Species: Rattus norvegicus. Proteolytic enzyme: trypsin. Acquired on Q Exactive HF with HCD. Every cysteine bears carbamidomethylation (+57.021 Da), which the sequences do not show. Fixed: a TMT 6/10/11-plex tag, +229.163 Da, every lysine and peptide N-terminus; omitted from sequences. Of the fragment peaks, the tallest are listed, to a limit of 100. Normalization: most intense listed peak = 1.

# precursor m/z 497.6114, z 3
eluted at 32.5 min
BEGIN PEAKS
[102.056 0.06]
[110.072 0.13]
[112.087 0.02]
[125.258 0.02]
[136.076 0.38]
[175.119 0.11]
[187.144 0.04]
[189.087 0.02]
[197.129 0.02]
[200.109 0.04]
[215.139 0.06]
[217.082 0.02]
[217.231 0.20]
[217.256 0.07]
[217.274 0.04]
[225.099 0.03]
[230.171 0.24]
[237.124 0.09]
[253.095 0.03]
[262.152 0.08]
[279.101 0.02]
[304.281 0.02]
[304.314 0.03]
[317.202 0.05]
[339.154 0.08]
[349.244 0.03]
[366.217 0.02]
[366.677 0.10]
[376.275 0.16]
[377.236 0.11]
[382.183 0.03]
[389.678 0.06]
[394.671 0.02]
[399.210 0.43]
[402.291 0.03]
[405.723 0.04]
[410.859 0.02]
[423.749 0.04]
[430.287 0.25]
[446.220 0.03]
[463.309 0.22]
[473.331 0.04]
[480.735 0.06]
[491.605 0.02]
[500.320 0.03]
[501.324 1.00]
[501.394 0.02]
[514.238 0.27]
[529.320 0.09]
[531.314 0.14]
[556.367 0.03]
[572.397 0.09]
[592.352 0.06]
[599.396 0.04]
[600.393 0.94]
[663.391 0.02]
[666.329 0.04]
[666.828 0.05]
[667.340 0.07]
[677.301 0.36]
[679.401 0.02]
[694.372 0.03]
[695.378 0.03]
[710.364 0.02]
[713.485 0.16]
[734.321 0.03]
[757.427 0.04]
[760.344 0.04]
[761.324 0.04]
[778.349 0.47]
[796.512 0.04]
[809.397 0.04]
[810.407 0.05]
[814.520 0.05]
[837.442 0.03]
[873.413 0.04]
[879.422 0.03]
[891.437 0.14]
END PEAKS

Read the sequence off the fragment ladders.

Precursor: m/z 497.6114; charge: 3+; neutral mass: 1489.812 Da.

With water plus a proton (19.018) as the starting point, the y ladder from the C-terminus reads:
y1 175.119: +156.101 = R
y2 262.152: +87.033 = S
y3 399.210: +137.058 = H
y4 514.238: +115.028 = D
y5 677.301: +163.063 = Y
y6 778.349: +101.048 = T
y7 891.437: +113.088 = L/I
Delta (MH+ - last y): 599.38 = residues left unassigned

Starting from a proton (1.007), the b series reads from the N-terminus:
b1 317.202: +316.195 = S with the terminal +229.16
b2 430.287: +113.085 = L/I
b3 501.324: +71.037 = A
b4 600.393: +99.069 = V
b6 814.520: +214.127 = a gap that could be L/I + T

The sequence assigned to this spectrum is SLAVLTYDHSR, and its computed mass is 1489.809 Da. Note that the steps do not separate L from I.

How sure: confident, 99%
Fragment assignments:
* 110.072 = imm(H)
* 112.087 = imm(R-NH3)
* 136.076 = imm(Y)
* 175.119 = y1
* 187.144 = internal-LT-CO
* 197.129 = internal-LT-H2O
* 200.109 = y3++
* 215.139 = internal-LT
* 225.099 = internal-HS
* 230.171 = tag ion
* 253.095 = internal-DH
* 262.152 = y2
* 317.202 = b1
* 339.154 = y5++
* 382.183 = y3-NH3
* 389.678 = y6++
* 399.210 = y3
* 402.291 = a2
* 430.287 = b2
* 446.220 = y7++
* 473.331 = a3
* 491.605 = precursor-H2O+++
* 501.324 = b3
* 514.238 = y4
* 572.397 = a4
* 600.393 = b4
* 677.301 = y5
* 760.344 = y6-H2O
* 761.324 = y6-NH3
* 778.349 = y6
* 796.512 = b6-H2O
* 814.520 = b6
* 891.437 = y7